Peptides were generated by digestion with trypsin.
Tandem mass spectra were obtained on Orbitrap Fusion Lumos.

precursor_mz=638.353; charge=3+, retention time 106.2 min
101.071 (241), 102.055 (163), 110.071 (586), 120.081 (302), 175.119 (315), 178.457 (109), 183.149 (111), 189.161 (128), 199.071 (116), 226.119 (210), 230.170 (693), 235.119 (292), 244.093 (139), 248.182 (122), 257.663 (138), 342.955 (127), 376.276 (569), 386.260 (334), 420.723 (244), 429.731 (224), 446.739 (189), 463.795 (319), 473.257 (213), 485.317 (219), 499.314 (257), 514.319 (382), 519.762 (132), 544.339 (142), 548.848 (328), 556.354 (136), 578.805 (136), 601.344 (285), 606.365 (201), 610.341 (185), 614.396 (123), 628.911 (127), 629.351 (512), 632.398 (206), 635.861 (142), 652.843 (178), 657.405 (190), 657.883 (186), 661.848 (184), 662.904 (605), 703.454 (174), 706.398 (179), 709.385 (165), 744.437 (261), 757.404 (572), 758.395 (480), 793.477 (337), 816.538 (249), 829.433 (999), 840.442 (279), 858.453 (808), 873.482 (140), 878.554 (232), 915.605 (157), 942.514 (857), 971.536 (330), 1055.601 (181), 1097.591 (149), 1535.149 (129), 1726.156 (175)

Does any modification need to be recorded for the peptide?
Yes. To report: a TMT 6/10/11-plex tag on the N-terminus.

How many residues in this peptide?
15 residues.

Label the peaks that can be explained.
175.119 y1 +R, 629.351 y5, 758.395 y6 +E, 829.433 y7 +A, 942.514 y8 +L, 1055.601 y9 +I, 386.260 b2 +(+229.16)-GV, 514.319 b3 +Q, 757.404 b5 +QD, 858.453 b6 +T, 971.536 b7 +I, 840.442 b6-H2O, 101.071 imm(Q), 102.055 imm(E), 110.071 imm(H), 120.081 imm(F), 230.170 whole tag

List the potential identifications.
(+229.16)-GVQQDTILAEGLHFR, confident

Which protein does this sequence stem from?
Prohibitin (PHB2, A0ABI7YQ03), residues 57 to 71.

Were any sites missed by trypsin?
No.

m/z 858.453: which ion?
mz=858.453; ion=b6; description=the first 6 residues (GVQQDT), charge 1+